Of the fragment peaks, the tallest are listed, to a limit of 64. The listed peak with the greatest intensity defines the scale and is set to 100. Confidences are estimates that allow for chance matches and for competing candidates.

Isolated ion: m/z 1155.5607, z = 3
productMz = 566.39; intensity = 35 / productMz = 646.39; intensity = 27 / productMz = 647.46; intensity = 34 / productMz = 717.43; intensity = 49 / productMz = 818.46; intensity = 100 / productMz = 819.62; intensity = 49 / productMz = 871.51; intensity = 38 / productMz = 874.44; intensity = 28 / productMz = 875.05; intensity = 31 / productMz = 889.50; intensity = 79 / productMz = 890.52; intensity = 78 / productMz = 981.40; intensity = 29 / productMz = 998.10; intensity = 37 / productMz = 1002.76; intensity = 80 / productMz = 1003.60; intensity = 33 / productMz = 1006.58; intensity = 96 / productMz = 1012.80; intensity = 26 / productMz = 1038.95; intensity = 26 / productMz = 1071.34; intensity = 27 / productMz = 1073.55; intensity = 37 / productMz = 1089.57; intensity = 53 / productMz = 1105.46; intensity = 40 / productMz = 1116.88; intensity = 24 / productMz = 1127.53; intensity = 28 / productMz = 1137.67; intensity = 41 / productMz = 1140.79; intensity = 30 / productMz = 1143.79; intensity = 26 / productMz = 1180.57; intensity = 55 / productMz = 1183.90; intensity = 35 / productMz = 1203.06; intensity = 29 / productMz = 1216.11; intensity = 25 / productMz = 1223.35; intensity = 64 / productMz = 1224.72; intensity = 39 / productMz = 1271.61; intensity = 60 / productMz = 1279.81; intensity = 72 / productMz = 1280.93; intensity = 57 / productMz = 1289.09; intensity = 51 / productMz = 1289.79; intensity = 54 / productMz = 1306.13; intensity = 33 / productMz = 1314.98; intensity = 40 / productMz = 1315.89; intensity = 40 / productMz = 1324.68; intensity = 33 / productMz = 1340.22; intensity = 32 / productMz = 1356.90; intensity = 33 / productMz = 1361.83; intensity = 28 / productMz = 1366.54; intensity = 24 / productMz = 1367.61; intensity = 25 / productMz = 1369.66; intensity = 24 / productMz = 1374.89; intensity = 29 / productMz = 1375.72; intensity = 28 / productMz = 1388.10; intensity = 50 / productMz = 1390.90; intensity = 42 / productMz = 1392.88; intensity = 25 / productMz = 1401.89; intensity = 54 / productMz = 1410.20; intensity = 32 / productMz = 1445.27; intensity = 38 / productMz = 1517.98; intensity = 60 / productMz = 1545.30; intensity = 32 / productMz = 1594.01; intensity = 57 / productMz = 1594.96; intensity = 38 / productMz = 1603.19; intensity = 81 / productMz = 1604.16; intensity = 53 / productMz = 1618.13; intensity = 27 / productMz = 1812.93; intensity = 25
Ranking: {"IFSEVDGASNGQGELKDVDDVEASLATANTAVNK": "near certain, 99%"}
Modified residues: none; Theoretical neutral mass: 3463.6591 Da; Precursor mass error: +0.3 ppm; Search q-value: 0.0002; Order taken from the database: I1-V5, G7-N10, G11-D17, V18-D20, E22-A23, N29-T30, A31-K34
Interpreted peaks: [(646.39, "y6"), (717.43, "y7"), (818.46, "y8"), (819.62, "y8 isotope"), (874.44, "b17^2"), (889.50, "y9"), (981.40, "b19^2 or y19^2"), (1002.76, "y10"), (1003.60, "y10 isotope"), (1038.95, "b20^2"), (1089.57, "y11"), (1223.35, "y24^2"), (1289.09, "b25^2"), (1289.79, "y13"), (1374.89, "b27^2"), (1388.10, "y28^2"), (1410.20, "b28^2"), (1445.27, "y29^2"), (1517.98, "b30^2"), (1603.19, "y32^2 or b32^2")]

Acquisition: Species listed for the study: Bathymodiolus thermophilus and Bathymodiolus azoricus. Recorded for this sample: material: gill tissue. Digestion enzyme: trypsin. The fragment scans are low resolution (about ±0.5 m/z).